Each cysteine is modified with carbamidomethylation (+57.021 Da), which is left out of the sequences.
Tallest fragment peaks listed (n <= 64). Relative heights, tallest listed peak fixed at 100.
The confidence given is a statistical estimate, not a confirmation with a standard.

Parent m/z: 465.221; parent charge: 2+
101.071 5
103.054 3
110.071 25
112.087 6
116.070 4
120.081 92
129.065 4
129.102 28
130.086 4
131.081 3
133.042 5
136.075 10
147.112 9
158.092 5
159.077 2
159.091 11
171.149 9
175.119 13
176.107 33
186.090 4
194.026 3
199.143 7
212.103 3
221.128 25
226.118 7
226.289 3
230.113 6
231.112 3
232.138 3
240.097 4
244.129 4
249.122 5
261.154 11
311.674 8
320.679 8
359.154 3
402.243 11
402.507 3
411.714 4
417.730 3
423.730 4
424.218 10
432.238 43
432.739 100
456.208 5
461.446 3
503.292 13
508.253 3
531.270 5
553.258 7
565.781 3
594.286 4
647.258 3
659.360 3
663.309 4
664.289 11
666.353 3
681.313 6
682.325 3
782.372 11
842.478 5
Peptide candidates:
- FTQEYNK (prob. 99%)
Modified residues: none
Elemental formula: C42H60N10O14
Matched intensity: 39%
Bond coverage: 6 of 6
Residues whose order the peaks leave open: none
Annotation: 147.112 (y1), 261.154 (y2), 424.218 (y3), 553.258 (y4), 681.313 (y5), 782.372 (y6), 249.122 (b2), 129.102 (y1-18), 130.086 (y1-17), 244.129 (y2-17), 663.309 (y5-18), 664.289 (y5-17), 231.112 (b2-18), 221.128 (a2), 456.208 (precursor-18^2), 359.154 (int. TQE), 101.071 (Q immonium), 120.081 (F immonium), 136.075 (Y immonium)

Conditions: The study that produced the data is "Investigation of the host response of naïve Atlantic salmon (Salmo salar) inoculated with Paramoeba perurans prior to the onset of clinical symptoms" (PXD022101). Sample: Salmo salar. Experimental condition: material: blood serum. The digestion used trypsin. For these measurements the instrument was Q Exactive and fragmentation was done by HCD.